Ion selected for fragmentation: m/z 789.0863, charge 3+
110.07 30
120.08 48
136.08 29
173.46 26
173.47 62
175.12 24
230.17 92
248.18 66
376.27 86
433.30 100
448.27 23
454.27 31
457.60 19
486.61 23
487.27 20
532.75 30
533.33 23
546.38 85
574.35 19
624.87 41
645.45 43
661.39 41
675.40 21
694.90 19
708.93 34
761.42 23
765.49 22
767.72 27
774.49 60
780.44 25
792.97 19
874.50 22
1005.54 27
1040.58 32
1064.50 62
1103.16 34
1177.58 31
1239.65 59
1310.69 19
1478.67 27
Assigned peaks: 376.27: y_1 +K(+229.16), 433.30: y_2 +G, 546.38: y_3 +I, 645.45: y_4 +V, 774.49: y_5 +E, 533.33: b_3 +(+229.16)-FGV, 661.39: b_4 +Q, 1064.50: b_7 +C(+57.02)NE, 1177.58: b_8 +L, 1478.67: b_11 +EDG, 120.08: imm. F, 230.17: whole tag
Rank 1: (+229.16)-FGVQC(+57.02)NELEDGIEVIGK(+229.16)
Confidence in the match: high
Modified residues: a TMT 6/10/11-plex tag on the N-terminus, carbamidomethylation on C5 and a TMT 6/10/11-plex tag on K17
Molecular formula: C98[13C]8H171N23[15N]2O33S
Calculated monoisotopic mass: 2364.2401 Da
Precursor error: -1.3 ppm
Explained intensity: 46%
Protein: Pentafunctional AROM polypeptide (CTHT_0008860, G0S061)
Organism: Chaetomium thermophilum

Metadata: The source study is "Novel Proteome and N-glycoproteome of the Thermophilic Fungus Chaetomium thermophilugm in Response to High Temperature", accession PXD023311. This sample is of Thermochaetoides thermophila origin. Recorded for this sample: strain: CGMCC 3.17990; material: mycelium; medium: CCM medium; time: 3 days growth; temperature: 30, 50 and 55 °C mixed in one TMT set; fraction: 11. The protease used was trypsin. Acquisition details: instrument Q Exactive Plus, fragmentation HCD.